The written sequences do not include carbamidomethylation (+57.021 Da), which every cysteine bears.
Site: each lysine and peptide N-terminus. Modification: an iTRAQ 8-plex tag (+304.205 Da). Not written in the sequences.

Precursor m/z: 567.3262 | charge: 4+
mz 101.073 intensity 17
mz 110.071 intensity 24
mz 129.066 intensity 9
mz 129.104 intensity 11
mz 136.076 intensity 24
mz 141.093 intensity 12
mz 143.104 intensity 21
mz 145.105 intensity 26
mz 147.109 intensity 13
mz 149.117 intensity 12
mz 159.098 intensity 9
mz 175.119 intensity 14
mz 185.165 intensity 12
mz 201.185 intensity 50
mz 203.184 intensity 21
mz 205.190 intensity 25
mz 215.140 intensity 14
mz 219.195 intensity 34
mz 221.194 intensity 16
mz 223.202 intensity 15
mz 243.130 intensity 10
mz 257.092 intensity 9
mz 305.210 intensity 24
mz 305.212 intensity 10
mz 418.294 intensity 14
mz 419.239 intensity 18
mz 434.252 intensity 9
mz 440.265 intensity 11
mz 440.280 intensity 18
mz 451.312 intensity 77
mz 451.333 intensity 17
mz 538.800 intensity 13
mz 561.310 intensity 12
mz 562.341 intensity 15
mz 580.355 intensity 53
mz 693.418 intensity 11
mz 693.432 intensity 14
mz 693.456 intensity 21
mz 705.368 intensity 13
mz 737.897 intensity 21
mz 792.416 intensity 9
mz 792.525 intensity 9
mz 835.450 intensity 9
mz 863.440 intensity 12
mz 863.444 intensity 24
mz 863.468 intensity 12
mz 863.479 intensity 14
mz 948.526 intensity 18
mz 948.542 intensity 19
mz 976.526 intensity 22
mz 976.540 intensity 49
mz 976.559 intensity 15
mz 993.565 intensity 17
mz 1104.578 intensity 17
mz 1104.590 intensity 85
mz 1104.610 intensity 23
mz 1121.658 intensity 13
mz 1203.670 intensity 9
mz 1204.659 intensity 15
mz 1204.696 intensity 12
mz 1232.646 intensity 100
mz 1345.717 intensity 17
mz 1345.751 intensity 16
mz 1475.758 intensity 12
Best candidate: ERDSALQQLEVLEK (prob. 99%)
Mods: only the fixed ones
Chemical formula: C84[13C]14H168N26[15N]2O32
Precursor error: -1.4 ppm
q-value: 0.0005
From protein: Nuclear mitotic apparatus protein 1 N-terminal hook domain-containing protein (NUMA1, A0ABI8A9V2)
Location: 597-610
Taxon: Felis catus
Fragment annotation:
mz 101.073 intensity 17 = unassigned
mz 110.071 intensity 24 = unassigned
mz 129.066 intensity 9 = unassigned
mz 129.104 intensity 11 = unassigned
mz 136.076 intensity 24 = unassigned
mz 141.093 intensity 12 = unassigned
mz 143.104 intensity 21 = unassigned
mz 145.105 intensity 26 = unassigned
mz 147.109 intensity 13 = unassigned
mz 149.117 intensity 12 = unassigned
mz 159.098 intensity 9 = unassigned
mz 175.119 intensity 14 = unassigned
mz 185.165 intensity 12 = unassigned
mz 201.185 intensity 50 = unassigned
mz 203.184 intensity 21 = unassigned
mz 205.190 intensity 25 = unassigned
mz 215.140 intensity 14 = unassigned
mz 219.195 intensity 34 = unassigned
mz 221.194 intensity 16 = unassigned
mz 223.202 intensity 15 = unassigned
mz 243.130 intensity 10 = unassigned
mz 257.092 intensity 9 = unassigned
mz 305.210 intensity 24 = unassigned
mz 305.212 intensity 10 = cleaved tag
mz 418.294 intensity 14 = unassigned
mz 419.239 intensity 18 = unassigned
mz 434.252 intensity 9 = b1
mz 440.265 intensity 11 = unassigned
mz 440.280 intensity 18 = unassigned
mz 451.312 intensity 77 = y1
mz 451.333 intensity 17 = unassigned
mz 538.800 intensity 13 = unassigned
mz 561.310 intensity 12 = unassigned
mz 562.341 intensity 15 = y2-H2O
mz 580.355 intensity 53 = y2
mz 693.418 intensity 11 = y9-H2O(2+)
mz 693.432 intensity 14 = unassigned
mz 693.456 intensity 21 = y3
mz 705.368 intensity 13 = unassigned
mz 737.897 intensity 21 = b10(2+)
mz 792.416 intensity 9 = b4
mz 792.525 intensity 9 = y4
mz 835.450 intensity 9 = b12-NH3(2+)
mz 863.440 intensity 12 = unassigned
mz 863.444 intensity 24 = b5
mz 863.468 intensity 12 = unassigned
mz 863.479 intensity 14 = unassigned
mz 948.526 intensity 18 = unassigned
mz 948.542 intensity 19 = a6
mz 976.526 intensity 22 = unassigned
mz 976.540 intensity 49 = b6
mz 976.559 intensity 15 = unassigned
mz 993.565 intensity 17 = unassigned
mz 1104.578 intensity 17 = unassigned
mz 1104.590 intensity 85 = b7
mz 1104.610 intensity 23 = unassigned
mz 1121.658 intensity 13 = unassigned
mz 1203.670 intensity 9 = unassigned
mz 1204.659 intensity 15 = a8
mz 1204.696 intensity 12 = unassigned
mz 1232.646 intensity 100 = b8
mz 1345.717 intensity 17 = unassigned
mz 1345.751 intensity 16 = b9
mz 1475.758 intensity 12 = unassigned

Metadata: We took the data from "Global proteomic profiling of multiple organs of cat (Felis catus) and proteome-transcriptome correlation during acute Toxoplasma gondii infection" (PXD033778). The sample was sourced from Felis catus. Sample conditions: time: 7 days post-infection. Digestion enzyme: trypsin. What were the spectra measured on? TripleTOF 5600.